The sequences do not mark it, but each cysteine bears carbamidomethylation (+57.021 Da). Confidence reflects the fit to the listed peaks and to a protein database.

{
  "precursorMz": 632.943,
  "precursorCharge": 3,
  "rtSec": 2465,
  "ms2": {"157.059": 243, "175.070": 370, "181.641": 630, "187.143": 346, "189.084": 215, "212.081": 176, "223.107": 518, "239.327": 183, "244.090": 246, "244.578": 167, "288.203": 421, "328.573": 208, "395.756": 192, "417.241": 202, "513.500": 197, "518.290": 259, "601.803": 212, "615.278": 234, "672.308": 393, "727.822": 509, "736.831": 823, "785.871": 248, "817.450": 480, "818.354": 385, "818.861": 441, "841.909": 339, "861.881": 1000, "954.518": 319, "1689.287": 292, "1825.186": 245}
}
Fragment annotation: {"157.059": "b2-H2O+", "175.070": "b2+", "244.090": "b3-H2O+", "288.203": "y2+", "417.241": "y3+", "518.290": "y4+", "615.278": "y9++", "672.308": "y10++", "727.822": "y11-H2O++", "736.831": "y11++", "817.450": "y6+", "818.354": "y12++", "818.861": "y12++ isotope", "861.881": "y13++", "954.518": "y7+"}
Leading candidate: SSSYENCN(deam)HWLTELR
Chance of being right: 75%
Runners-up: SSSYEN(deam)CNHWLTELR [20%]
From protein: GTP-binding protein YPT32/YPT11 (YPT32, P51996)
Location: 98-112
Neutral mass: 1895.807 Da

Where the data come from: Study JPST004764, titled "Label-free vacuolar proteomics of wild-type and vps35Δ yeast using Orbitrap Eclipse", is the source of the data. Sample species: Saccharomyces cerevisiae. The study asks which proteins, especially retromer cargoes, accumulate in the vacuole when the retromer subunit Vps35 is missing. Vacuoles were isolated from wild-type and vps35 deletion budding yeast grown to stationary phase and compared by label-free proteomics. Experimental condition: strain: BY4741; material: isolated vacuoles; genotype: vps35 deletion; time: stationary phase. The digest was prepared with trypsin. Instrument = Orbitrap Eclipse; fragmentation = HCD.